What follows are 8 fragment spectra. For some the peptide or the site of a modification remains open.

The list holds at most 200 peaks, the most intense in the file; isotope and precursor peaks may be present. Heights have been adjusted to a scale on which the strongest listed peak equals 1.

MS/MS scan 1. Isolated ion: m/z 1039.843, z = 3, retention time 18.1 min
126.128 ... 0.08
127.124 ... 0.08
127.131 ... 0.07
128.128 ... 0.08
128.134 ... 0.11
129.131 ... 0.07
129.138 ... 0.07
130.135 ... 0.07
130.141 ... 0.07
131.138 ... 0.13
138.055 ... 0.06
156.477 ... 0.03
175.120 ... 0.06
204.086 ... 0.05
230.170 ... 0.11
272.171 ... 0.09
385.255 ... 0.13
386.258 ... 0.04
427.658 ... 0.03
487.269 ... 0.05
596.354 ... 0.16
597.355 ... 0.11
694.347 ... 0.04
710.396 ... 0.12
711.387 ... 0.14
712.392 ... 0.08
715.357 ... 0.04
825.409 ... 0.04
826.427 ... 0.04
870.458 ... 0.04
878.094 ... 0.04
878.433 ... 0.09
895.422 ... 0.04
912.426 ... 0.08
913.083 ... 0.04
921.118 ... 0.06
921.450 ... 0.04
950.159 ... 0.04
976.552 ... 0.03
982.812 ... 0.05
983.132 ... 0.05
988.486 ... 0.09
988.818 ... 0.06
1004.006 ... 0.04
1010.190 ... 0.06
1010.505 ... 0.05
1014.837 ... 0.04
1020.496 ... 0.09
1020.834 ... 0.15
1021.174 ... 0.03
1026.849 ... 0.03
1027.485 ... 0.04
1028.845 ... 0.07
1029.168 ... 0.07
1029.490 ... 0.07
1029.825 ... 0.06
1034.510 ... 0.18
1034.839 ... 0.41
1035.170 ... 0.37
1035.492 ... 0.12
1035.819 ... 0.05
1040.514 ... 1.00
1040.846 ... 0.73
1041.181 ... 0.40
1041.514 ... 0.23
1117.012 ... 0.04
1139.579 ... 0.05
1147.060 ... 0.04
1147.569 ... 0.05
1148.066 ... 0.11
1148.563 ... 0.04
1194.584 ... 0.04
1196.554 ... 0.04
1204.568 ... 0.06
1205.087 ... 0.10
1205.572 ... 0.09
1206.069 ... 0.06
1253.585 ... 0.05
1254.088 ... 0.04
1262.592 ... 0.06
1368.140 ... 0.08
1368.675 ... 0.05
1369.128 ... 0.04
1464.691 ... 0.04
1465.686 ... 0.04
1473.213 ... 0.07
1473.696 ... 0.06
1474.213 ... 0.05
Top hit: unidentified

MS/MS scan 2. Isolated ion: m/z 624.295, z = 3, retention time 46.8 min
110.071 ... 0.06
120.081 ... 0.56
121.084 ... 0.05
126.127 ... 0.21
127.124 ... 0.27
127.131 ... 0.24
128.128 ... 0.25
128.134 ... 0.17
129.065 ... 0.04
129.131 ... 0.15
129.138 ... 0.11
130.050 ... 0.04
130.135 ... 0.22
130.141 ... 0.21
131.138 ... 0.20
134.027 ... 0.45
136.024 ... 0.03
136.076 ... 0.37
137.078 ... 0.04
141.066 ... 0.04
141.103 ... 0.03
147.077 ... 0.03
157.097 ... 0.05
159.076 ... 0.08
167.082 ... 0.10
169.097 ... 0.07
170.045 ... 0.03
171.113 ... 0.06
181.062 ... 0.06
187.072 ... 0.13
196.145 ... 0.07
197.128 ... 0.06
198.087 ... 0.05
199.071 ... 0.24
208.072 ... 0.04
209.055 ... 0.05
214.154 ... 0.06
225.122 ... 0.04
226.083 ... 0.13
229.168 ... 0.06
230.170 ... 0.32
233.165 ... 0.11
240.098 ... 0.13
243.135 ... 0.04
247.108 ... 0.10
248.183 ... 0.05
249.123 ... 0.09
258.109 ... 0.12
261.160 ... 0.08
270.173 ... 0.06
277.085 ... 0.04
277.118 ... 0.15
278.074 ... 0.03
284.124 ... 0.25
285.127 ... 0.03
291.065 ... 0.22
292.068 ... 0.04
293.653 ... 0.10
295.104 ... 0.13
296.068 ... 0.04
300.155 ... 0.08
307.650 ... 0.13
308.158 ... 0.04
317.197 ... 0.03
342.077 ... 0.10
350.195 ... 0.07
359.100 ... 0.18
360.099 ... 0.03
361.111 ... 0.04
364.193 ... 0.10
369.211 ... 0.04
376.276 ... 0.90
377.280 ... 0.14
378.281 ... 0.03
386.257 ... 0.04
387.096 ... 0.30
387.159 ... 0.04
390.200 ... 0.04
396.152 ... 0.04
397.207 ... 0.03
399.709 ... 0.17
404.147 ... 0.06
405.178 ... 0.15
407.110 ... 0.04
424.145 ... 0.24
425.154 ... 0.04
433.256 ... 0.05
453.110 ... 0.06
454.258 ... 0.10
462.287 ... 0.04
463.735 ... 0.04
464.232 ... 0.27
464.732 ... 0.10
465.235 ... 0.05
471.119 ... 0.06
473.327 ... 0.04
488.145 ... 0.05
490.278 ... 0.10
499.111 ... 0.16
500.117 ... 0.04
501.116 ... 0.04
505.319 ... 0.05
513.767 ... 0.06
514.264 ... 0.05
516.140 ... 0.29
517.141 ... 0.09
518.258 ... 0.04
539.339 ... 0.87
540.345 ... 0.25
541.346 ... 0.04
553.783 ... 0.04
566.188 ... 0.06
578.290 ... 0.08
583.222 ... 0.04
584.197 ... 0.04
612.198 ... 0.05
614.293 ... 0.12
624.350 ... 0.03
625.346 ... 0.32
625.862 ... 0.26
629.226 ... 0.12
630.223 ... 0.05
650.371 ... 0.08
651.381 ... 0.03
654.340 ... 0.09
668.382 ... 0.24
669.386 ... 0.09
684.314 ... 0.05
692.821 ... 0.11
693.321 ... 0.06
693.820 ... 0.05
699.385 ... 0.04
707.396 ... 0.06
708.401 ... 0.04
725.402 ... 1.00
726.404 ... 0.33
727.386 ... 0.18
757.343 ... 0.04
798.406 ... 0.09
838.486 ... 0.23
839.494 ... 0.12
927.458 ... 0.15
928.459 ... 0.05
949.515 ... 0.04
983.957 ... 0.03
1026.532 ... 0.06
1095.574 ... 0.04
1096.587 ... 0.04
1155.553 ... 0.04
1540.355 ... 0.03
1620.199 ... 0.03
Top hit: unidentified

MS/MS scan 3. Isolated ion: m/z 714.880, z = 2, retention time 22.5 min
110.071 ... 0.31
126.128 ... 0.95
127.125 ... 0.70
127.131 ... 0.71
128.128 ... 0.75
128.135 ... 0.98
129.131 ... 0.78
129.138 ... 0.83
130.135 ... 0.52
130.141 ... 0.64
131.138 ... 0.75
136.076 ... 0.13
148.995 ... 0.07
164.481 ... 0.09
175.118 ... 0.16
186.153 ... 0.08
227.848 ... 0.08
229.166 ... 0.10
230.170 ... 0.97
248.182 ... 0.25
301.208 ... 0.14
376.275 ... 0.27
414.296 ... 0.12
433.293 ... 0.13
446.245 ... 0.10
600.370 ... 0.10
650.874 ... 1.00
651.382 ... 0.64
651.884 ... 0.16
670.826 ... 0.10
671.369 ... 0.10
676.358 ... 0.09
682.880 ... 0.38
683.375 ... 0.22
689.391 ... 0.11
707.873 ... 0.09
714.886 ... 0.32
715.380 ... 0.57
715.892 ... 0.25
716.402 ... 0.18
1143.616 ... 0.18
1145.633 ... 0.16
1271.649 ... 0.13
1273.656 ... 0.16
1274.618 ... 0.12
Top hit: unidentified

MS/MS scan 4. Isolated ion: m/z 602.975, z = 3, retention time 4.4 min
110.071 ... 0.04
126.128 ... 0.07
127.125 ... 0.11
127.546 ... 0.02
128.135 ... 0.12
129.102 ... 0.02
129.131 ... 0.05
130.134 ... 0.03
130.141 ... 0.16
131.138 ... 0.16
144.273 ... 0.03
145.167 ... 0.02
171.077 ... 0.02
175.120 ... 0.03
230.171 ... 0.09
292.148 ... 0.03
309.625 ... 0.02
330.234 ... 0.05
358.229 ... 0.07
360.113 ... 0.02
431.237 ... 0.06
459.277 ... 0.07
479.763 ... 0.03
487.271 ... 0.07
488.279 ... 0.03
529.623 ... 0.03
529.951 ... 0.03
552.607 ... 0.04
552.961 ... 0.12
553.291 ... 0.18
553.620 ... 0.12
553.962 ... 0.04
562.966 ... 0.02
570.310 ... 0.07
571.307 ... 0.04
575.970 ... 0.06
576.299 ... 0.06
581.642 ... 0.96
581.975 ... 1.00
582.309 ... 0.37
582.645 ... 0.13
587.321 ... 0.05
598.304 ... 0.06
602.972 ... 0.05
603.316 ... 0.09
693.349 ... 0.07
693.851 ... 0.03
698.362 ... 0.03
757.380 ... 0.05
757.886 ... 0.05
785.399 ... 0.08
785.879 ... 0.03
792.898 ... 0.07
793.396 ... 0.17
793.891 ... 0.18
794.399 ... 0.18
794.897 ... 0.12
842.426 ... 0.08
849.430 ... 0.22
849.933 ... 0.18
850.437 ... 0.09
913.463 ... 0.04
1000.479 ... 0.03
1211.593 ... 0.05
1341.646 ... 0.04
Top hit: unassigned

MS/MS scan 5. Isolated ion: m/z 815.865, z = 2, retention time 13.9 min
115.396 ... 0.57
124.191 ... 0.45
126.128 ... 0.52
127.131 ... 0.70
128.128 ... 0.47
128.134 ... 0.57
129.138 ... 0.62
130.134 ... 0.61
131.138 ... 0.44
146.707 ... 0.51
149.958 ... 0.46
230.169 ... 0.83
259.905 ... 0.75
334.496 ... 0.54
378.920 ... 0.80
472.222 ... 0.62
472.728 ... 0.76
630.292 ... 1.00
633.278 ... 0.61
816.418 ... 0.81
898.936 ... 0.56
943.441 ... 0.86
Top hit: not identified

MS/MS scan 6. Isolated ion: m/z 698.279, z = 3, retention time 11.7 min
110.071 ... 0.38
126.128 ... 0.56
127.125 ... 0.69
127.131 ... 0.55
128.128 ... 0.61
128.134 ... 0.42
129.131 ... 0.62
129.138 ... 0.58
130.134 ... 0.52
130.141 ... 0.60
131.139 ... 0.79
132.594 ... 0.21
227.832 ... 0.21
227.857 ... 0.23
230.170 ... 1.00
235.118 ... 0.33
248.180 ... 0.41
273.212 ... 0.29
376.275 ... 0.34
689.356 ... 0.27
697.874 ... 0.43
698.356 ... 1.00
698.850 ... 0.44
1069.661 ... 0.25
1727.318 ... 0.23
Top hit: unassigned

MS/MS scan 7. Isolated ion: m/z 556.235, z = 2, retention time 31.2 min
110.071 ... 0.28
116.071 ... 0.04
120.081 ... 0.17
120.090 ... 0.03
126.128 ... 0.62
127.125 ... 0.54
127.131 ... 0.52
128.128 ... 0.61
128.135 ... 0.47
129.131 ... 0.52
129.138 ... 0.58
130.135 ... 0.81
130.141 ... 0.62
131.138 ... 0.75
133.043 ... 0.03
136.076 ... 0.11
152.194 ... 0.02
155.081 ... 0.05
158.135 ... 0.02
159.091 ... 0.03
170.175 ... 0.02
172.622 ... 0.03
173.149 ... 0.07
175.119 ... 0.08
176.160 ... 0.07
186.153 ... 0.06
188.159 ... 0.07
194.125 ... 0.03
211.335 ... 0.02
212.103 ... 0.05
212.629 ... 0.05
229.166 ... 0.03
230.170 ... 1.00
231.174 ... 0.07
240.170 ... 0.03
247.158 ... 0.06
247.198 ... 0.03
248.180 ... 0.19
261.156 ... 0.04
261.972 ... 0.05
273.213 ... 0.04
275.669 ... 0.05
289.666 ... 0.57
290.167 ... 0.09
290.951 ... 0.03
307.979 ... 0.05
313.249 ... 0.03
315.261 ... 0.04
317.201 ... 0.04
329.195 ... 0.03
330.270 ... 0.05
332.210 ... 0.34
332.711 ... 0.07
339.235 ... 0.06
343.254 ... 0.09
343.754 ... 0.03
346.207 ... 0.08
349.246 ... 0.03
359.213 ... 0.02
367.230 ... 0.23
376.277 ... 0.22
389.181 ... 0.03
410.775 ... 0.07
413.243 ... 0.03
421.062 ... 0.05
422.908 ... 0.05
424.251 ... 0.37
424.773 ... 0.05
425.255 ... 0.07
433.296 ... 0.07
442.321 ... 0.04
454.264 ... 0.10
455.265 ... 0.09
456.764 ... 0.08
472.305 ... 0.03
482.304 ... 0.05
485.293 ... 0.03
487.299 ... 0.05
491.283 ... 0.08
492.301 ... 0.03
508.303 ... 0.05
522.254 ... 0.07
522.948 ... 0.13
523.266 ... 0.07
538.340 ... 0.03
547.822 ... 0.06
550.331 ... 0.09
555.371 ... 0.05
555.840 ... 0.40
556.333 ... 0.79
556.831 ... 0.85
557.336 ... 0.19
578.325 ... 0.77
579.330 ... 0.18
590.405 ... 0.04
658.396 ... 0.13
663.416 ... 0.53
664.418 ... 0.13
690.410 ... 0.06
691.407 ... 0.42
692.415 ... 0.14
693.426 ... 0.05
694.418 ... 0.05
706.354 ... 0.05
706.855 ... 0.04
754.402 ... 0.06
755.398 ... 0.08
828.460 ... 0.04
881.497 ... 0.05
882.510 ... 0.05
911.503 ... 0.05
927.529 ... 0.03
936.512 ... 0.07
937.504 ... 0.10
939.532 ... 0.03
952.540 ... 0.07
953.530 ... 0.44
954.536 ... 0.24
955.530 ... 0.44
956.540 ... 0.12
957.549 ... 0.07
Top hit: not identified

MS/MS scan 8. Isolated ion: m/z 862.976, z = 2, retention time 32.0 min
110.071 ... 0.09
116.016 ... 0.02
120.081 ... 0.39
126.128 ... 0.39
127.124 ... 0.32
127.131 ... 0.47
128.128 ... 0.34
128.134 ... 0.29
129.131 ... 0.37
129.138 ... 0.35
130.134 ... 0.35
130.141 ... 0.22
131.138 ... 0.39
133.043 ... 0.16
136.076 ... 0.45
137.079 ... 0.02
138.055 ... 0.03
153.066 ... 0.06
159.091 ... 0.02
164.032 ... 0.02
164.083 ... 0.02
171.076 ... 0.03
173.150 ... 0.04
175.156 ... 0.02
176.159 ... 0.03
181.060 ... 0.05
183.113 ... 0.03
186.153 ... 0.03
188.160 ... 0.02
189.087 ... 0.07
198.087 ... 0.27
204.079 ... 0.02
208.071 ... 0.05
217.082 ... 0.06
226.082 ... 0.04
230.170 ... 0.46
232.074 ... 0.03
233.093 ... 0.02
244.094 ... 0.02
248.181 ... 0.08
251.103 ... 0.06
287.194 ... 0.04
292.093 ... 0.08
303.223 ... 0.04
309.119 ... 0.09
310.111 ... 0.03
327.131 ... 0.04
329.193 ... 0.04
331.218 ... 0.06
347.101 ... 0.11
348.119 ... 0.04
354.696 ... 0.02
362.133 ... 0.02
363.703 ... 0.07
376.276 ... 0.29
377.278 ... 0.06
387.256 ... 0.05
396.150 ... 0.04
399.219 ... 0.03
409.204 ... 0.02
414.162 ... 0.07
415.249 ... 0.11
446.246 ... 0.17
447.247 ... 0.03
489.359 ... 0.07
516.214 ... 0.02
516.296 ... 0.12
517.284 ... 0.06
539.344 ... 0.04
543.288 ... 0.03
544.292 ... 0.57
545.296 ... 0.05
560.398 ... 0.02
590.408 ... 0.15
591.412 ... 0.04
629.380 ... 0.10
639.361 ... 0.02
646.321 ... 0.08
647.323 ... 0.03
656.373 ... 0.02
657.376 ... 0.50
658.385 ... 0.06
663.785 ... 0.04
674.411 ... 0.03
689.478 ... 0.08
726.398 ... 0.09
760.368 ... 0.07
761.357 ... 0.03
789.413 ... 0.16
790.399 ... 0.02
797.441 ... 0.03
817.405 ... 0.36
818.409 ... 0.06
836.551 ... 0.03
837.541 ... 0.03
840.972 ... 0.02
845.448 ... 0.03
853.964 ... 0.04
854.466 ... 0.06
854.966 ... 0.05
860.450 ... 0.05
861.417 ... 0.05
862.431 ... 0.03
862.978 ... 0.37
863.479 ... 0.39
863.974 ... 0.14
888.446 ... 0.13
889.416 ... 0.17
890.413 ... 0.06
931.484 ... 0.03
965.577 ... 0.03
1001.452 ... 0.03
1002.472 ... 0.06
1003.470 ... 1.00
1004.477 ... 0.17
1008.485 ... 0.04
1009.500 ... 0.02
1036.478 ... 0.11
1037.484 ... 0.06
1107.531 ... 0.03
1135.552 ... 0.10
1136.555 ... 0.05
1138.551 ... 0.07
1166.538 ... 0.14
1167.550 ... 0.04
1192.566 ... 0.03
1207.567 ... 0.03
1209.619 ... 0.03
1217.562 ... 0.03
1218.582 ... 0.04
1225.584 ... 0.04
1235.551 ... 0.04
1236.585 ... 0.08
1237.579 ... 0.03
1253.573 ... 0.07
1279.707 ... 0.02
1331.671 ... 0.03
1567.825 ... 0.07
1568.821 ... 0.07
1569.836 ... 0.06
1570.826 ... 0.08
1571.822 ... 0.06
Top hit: not identified

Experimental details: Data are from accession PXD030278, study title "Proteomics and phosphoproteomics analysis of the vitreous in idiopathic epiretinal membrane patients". The biological material was derived from Homo sapiens. Digestion: trypsin. Instrument = Orbitrap Exploris 480; fragmentation = HCD.